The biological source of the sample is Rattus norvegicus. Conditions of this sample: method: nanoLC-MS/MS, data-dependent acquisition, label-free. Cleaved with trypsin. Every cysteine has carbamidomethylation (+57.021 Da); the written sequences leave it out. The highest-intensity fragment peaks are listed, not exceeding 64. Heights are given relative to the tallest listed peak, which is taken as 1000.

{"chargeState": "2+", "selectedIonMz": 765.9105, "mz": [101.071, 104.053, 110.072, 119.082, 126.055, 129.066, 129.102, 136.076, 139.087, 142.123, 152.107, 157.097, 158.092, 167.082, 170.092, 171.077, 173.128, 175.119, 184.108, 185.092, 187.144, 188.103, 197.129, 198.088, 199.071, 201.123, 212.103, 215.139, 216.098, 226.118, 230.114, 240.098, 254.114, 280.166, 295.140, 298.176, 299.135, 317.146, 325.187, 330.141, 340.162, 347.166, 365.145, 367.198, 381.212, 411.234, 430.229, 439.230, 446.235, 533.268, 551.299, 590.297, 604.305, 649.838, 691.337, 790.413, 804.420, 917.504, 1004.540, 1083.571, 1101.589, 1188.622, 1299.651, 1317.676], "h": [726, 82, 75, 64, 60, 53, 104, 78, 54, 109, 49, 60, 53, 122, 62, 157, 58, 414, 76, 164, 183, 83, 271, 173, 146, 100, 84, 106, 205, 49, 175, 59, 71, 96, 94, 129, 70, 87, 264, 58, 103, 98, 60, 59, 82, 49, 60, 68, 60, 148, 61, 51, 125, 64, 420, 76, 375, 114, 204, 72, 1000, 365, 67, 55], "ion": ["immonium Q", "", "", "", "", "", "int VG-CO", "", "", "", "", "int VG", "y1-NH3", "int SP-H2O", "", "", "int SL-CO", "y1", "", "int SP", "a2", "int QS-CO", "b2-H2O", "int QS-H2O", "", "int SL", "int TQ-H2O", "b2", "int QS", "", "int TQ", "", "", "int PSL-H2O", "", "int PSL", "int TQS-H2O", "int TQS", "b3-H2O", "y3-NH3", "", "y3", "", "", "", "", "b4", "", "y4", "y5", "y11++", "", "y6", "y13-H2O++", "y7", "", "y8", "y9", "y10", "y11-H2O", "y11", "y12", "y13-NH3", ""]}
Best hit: LTQSPSLLSASVGDR
ID confidence: 0.99
Modified residues: none
Elemental formula: C64H111N19O24
Monoisotopic mass: 1529.8049 Da
Intensity explained: 78%
Backbone bonds with an ion: 12 of 14
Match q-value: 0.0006
Protein: Ig-like domain-containing protein (ENSRNOG00000069193, A0A8I5ZN60)
Protein positions: 24-38
Protein's organism: Rattus norvegicus
Observed mass: 1529.806 Da
Peptide ends: one end was not made by the enzyme
Order taken from the database: L1-T2, G13-D14